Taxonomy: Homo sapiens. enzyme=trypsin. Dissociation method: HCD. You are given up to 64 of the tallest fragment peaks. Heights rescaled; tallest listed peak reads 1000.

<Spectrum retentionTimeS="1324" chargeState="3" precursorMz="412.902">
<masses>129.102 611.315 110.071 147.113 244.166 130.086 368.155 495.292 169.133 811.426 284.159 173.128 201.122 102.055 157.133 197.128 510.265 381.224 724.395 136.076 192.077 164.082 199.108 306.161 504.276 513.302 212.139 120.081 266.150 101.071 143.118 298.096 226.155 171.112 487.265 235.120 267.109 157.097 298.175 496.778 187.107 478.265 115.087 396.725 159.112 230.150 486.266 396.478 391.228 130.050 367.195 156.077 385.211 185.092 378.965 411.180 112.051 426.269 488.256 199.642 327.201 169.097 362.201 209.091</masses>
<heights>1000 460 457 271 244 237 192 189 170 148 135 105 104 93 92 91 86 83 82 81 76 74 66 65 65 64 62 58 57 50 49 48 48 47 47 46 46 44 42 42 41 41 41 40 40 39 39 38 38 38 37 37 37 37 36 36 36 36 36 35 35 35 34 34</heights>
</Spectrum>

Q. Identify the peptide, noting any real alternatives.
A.
1. KTPVSITEHPK (very high, 99%)

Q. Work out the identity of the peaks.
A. 147.113 = y(1), 244.166 = y(2), 381.224 = y(3), 510.265 = y(4), 611.315 = y(5), 306.161 = y(5)++, 724.395 = y(6), 811.426 = y(7), 504.276 = y(9)++, 230.150 = b(2), 327.201 = b(3), 426.269 = b(4), 513.302 = b(5), 129.102 = y(1)-H2O, 130.086 = y(1)-NH3, 226.155 = y(2)-H2O, 212.139 = b(2)-H2O, 495.292 = b(5)-H2O, 159.112 = int VS-CO, 169.097 = int VS-H2O, 169.133 = int PV-CO, 171.112 = int TP-CO, 173.128 = int SI-CO, 187.107 = int VS, 197.128 = int PV, 199.108 = int TP, 201.122 = int SI, 235.120 = int HP, 266.150 = int PVS-H2O, 267.109 = int EH, 284.159 = int PVS, 298.175 = int TPV, 368.155 = int TEH, 102.055 = E immonium, 110.071 = H immonium